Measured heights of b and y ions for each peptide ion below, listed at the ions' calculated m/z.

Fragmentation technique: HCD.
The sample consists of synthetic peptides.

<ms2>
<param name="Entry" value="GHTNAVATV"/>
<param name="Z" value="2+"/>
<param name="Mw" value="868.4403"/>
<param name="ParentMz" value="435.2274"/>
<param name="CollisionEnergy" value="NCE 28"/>
<moz>110.071 118.086 195.088 219.134 290.646 296.135 326.164 376.688 481.215 580.284 651.321 752.369</moz>
<abundance>110 769 310 999 140 170 110 170 659 799 909 280</abundance>
<assignment>"imm. H" "y1" "b2" "y2" "b6++" "b3" "b7++" "b8++" "b5" "b6" "b7" "b8"</assignment>
</ms2>

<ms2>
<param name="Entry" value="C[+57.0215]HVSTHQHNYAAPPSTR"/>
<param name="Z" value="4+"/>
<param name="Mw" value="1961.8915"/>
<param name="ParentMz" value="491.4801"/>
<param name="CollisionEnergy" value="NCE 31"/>
<moz>175.119 230.629 276.167 279.156 298.097 329.812 363.199 367.826 397.165 422.181 445.860 460.251 494.214 551.236 557.304 585.245 628.341 632.767 668.286 699.378 703.805 722.304 850.362 987.421</moz>
<abundance>50 80 10 629 180 10 80 200 110 220 60 999 140 619 669 10 190 400 420 50 170 20 50 20</abundance>
<assignment>"y1" "y4++" "y2" "y5++" "b2" "b8+++" "y3" "b9+++" "b3" "b10+++" "b11+++" "y4" "b8++" "b9++" "y5" "b5" "y6" "b10++" "b11++" "y7" "b12++" "b6" "b7" "b8"</assignment>
</ms2>

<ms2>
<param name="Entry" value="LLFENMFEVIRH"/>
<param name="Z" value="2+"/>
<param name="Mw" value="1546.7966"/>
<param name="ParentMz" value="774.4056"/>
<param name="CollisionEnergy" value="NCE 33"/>
<moz>156.077 227.175 312.178 374.244 425.262 503.286 523.266 524.330 587.787 617.329 653.373 661.322 717.864 800.441 931.482 1045.525 1174.567 1236.633 1321.636</moz>
<abundance>999 579 310 80 210 40 90 230 50 50 350 270 70 599 280 529 390 50 420</abundance>
<assignment>"y1" "b2" "y2" "b3" "y3" "b4" "y8++" "y4" "y9++" "b5" "y5" "y10++" "y11++" "y6" "y7" "y8" "y9" "b10" "y10"</assignment>
</ms2>

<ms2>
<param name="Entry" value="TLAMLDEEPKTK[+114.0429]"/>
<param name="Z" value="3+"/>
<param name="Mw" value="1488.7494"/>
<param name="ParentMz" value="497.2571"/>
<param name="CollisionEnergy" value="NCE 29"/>
<moz>215.139 261.156 286.176 294.179 417.217 490.298 537.277 587.351 645.328 716.394 774.370 845.436 960.463 1073.547</moz>
<abundance>290 70 190 290 60 70 70 999 70 90 40 170 270 160</abundance>
<assignment>"b2" "y1" "b3" "y4++" "b4" "y3" "y8++" "y4" "b6" "y5" "b7" "y6" "y7" "y8"</assignment>
</ms2>

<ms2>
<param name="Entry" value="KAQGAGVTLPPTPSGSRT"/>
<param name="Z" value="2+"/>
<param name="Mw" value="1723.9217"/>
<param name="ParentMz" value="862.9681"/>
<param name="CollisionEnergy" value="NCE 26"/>
<moz>328.198 456.257 604.305 612.346 713.394 802.405 803.439 826.478 899.458 1012.542 1113.590 1269.680 1397.738</moz>
<abundance>62 62 94 125 62 62 62 468 999 125 187 62 31</abundance>
<assignment>"b3" "b5" "y6" "b7" "b8" "y8" "b17++" "b9" "y9" "y10" "y11" "y13" "y15"</assignment>
</ms2>

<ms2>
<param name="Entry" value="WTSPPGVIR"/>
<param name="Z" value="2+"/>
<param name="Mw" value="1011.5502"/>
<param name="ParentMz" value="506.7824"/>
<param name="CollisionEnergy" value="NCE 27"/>
<moz>175.119 271.176 288.134 288.203 319.703 363.219 375.166 387.271 413.743 444.293 541.346 638.398 725.430 826.478</moz>
<abundance>80 40 230 70 460 60 20 80 50 70 250 539 999 280</abundance>
<assignment>"y1" "y5++" "b2" "y2" "y6++" "y7++" "b3" "y3" "y8++" "y4" "y5" "y6" "y7" "y8"</assignment>
</ms2>

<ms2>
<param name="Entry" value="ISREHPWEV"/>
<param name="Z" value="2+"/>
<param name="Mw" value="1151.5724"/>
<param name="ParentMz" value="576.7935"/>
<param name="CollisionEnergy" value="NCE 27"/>
<moz>247.129 312.167 360.693 433.208 453.733 486.267 518.254 520.251 530.261 623.326 720.379 906.458 1039.496</moz>
<abundance>33 33 100 50 350 50 999 33 433 916 50 117 17</abundance>
<assignment>"y2" "b5++" "b6++" "y3" "b7++" "b4" "b8++" "y8++" "y4" "b5" "b6" "b7" "y8"</assignment>
</ms2>

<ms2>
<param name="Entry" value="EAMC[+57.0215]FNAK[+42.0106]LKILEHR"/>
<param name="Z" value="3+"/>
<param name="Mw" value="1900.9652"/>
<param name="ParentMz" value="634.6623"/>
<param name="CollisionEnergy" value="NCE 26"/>
<moz>175.119 201.087 312.178 334.198 398.245 441.220 454.787 539.840 554.305 575.359 632.380 667.389 705.914 785.930 795.484 851.450 886.969 908.568</moz>
<abundance>70 170 130 10 40 40 40 80 110 130 490 100 999 999 50 360 20 50</abundance>
<assignment>"y1" "b2" "y2" "y5++" "y6++" "y3" "y7++" "y8++" "y4" "y9++" "y10++" "y5" "y11++" "y12++" "y6" "y13++" "y14++" "y7"</assignment>
</ms2>

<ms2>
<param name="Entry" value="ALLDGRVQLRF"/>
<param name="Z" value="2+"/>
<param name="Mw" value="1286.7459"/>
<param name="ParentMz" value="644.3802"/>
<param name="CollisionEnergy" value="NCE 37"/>
<moz>166.086 185.128 322.187 413.239 435.271 438.264 495.778 561.841 563.330 662.398 853.489 966.573</moz>
<abundance>350 470 110 30 60 999 80 140 120 170 90 90</abundance>
<assignment>"y1" "b2" "y2" "b4" "y3" "y7++" "y8++" "b10++" "y4" "y5" "b8" "b9"</assignment>
</ms2>